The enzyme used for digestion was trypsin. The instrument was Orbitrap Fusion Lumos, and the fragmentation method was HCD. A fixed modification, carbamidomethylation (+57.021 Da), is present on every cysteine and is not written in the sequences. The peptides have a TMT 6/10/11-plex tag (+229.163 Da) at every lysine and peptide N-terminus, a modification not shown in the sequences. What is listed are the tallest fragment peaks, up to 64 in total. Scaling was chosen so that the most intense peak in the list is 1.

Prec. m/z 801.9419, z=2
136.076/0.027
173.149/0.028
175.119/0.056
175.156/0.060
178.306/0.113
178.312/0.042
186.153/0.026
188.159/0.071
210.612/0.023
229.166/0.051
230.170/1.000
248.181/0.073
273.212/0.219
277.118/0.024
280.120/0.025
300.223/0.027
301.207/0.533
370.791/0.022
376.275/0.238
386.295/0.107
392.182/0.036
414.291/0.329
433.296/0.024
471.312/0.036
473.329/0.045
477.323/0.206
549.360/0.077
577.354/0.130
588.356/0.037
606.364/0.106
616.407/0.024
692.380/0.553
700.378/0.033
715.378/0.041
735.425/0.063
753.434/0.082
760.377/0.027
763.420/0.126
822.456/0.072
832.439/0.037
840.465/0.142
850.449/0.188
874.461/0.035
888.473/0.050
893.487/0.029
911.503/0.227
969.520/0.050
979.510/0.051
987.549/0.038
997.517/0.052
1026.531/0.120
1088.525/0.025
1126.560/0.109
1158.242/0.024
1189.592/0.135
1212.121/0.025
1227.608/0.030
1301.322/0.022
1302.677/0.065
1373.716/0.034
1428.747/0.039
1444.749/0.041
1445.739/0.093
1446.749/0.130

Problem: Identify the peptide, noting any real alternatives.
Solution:
1. ALYDASFETK, probability 99%

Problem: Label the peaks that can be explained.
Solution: 136.076 = Imm-Y | 230.170 = intact tag | 273.212 = a1 | 277.118 = internal FE | 301.207 = b1 | 376.275 = y1 | 386.295 = a2 | 392.182 = internal LYD | 414.291 = b2 | 477.323 = y2 | 549.360 = a3 | 577.354 = b3 | 588.356 = y3-H2O | 606.364 = y3 | 692.380 = b4 | 735.425 = y4-H2O | 753.434 = y4 | 763.420 = b5 | 822.456 = y5-H2O | 832.439 = b6-H2O | 840.465 = y5 | 850.449 = b6 | 893.487 = y6-H2O | 911.503 = y6 | 969.520 = a7 | 979.510 = b7-H2O | 997.517 = b7 | 1026.531 = y7 | 1126.560 = b8 | 1189.592 = y8 | 1227.608 = b9 | 1302.677 = y9

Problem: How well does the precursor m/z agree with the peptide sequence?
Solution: The computed m/z is 801.9426; the error is therefore -0.9 ppm.

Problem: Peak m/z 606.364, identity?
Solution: That's y3 at m/z 606.364, in other words the last 3 residues (ETK), charge 1+.